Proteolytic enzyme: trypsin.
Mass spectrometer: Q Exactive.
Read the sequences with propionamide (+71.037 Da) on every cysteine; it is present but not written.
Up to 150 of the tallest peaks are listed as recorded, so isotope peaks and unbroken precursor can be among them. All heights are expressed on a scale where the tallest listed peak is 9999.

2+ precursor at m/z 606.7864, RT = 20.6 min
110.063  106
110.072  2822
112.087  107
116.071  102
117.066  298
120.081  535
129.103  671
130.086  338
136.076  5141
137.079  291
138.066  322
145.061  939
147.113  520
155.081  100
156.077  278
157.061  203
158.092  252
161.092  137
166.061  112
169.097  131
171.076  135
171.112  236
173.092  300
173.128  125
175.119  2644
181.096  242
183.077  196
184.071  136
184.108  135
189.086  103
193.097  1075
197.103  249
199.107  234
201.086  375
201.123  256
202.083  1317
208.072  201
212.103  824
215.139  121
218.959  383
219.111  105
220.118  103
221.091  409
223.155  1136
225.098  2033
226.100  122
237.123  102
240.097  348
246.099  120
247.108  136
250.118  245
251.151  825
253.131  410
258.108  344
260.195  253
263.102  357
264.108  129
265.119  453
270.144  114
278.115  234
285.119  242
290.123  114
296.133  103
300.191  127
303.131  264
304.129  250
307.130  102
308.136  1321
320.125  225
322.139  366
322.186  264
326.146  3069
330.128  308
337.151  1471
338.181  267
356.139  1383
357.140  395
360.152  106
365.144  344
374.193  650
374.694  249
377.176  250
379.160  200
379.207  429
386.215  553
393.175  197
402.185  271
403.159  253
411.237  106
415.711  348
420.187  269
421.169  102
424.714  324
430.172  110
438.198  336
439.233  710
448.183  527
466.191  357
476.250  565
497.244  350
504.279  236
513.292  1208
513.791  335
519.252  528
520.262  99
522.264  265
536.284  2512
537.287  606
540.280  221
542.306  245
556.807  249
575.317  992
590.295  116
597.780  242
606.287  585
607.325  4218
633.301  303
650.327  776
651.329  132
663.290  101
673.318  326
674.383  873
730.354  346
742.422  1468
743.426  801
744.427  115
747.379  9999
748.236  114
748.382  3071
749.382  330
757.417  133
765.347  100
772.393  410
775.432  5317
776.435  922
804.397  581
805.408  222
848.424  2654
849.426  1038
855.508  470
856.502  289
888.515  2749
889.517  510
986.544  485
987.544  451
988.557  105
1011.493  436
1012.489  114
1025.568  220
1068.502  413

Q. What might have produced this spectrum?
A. SGGYTPNPTYR (confidence 99%)

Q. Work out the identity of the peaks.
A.
- imm. R-NH3, 112.087
- a2, 117.066
- imm. Y, 136.076
- imm. Y isotope, 137.079
- b2, 145.061
- y1-NH3, 158.092
- int(TP-CO), 171.112
- y1, 175.119
- int(TP-H2O), 181.096
- b3-H2O, 184.071
- int(PN-CO), 184.108
- int(GY-CO), 193.097
- int(TP), 199.107
- b3, 202.083
- int(PN), 212.103
- int(GY), 221.091
- int(YT-CO), 237.123
- int(YT-H2O), 247.108
- int(YT), 265.119
- int(GGY), 278.115
- int(GYT-H2O), 304.129
- int(GYT), 322.139
- a4, 337.151
- y2, 338.181
- b4, 365.144
- y6 2+, 374.193
- y6 2+ isotope, 374.694
- int(GGYT), 379.160
- y7-H2O 2+, 415.711
- y7 2+, 424.714
- a5, 438.198
- y3, 439.233
- b5-H2O, 448.183
- b5, 466.191
- y8-H2O 2+, 497.244
- y4-NH3, 519.252
- y4, 536.284
- y4 isotope, 537.287
- p-H2O 2+, 597.780
- y5-NH3, 633.301
- y5, 650.327
- y5 isotope, 651.329
- y6-NH3, 730.354
- y6, 747.379
- y6 isotope, 748.382
- y6 2nd isotope, 749.382
- y7, 848.424
- y7 isotope, 849.426
- y8, 1011.493
- y8 isotope, 1012.489
- y9, 1068.502

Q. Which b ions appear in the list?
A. b2, b3, b4 and b5.

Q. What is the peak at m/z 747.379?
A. The peak at m/z 747.379 is assigned to y6, which represents the last 6 residues (PNPTYR), charge 1+.

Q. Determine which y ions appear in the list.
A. y1, y2, y3, y4, y5, y6, y7, y8 and y9.